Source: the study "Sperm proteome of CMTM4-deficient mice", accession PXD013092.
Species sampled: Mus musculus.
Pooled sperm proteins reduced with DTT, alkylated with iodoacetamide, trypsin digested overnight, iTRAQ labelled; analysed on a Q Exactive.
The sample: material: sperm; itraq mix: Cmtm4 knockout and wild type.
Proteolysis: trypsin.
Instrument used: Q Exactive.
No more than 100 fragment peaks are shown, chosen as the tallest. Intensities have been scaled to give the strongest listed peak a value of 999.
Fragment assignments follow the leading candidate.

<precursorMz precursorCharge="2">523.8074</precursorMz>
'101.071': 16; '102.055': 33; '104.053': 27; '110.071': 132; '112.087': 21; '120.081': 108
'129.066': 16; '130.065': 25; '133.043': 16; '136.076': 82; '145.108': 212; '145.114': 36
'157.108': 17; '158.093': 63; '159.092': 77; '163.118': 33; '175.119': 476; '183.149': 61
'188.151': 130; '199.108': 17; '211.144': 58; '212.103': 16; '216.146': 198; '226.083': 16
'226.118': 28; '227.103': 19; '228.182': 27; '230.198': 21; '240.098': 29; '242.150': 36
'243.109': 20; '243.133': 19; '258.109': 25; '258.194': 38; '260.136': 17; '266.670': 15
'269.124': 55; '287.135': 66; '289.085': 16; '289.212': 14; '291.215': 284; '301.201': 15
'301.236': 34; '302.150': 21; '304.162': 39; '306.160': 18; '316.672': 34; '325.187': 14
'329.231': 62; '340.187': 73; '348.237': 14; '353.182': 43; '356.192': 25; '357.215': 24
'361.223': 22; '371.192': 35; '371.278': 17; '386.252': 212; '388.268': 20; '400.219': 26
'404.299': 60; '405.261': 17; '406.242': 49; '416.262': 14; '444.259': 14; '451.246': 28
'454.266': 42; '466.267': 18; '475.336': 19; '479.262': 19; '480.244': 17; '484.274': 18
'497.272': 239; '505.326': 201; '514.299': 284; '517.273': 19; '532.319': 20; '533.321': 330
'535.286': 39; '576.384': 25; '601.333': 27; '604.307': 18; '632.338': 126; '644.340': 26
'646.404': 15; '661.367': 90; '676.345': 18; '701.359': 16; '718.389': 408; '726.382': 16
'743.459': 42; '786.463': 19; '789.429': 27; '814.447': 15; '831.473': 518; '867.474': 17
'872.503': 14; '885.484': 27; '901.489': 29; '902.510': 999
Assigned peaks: Imm-E 102.06; Imm-R-NH3 112.09; Imm-F 120.08; tag ion 145.11; y1-H2O 157.11; y1-NH3 158.09; y1 175.12; int PL-CO 183.15; a1 188.15; int PL 211.14; b1 216.15; int LE 243.13; y2-NH3 287.14; a2 301.24; int GFP 302.15; y2 304.16; b2 329.23; int PLE 340.19; b3 386.25; y3-NH3 400.22; y4-NH3 497.27; a4 505.33; y4 514.30; b4 533.32; y5-NH3 644.34; y5 661.37; y6-NH3 701.36; y6 718.39; b6 743.46; y7-NH3 814.45; y7 831.47; b7 872.50
Proposed peptide: (itraq4)-ALGFPLER, probability 99%
PTMs: an iTRAQ 4-plex tag on the N-terminus; Formula: C46[13C]3H79N12[15N]O12; Calculated monoisotopic mass: 1045.6042 Da; Intensity explained: 56%; Cleavages seen: 6 of 7